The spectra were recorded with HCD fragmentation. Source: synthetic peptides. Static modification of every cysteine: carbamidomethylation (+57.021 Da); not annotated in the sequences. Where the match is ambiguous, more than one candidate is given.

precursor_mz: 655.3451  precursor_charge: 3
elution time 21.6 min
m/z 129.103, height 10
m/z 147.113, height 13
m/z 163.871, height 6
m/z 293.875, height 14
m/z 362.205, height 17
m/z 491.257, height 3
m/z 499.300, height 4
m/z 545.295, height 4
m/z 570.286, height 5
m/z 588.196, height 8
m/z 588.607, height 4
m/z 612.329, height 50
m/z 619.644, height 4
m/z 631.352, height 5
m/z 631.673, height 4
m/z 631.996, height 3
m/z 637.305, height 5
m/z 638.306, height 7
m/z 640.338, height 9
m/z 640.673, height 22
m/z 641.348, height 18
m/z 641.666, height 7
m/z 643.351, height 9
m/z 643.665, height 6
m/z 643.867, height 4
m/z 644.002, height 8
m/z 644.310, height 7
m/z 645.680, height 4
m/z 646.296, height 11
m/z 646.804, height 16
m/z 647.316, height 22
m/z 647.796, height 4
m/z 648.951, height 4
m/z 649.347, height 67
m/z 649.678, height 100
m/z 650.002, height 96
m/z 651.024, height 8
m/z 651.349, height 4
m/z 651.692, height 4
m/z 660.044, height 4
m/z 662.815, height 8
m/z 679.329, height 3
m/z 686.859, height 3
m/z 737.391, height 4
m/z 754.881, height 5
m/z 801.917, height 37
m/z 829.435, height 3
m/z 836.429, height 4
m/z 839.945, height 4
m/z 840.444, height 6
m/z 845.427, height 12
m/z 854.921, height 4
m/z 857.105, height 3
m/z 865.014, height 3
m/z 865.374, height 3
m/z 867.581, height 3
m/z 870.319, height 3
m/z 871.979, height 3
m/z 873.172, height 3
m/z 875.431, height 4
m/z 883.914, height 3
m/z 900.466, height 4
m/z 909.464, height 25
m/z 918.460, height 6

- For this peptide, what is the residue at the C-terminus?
  Lysine, K.

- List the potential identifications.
  ERVATRTQFPVSTESQK
Est. probability: 99%

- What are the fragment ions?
  y(1)-18 = 129.103; y(1) = 147.113; y(3) = 362.205; b(9)^2+ = 545.295; y(16)^3+ = 612.329; b(11)^2+ = 643.351; parent-18^3+ = 649.347; parent-17^3+ = 649.678; y(6) = 679.329; b(12)^2+ = 686.859; b(13)^2+ = 737.391; y(13)^2+ = 754.881; b(14)^2+ = 801.917; b(15)-18^2+ = 836.429; y(15)^2+ = 839.945; y(15)^2+ M+1 = 840.444; b(15)^2+ = 845.427; b(16)-18^2+ = 900.466; b(16)^2+ = 909.464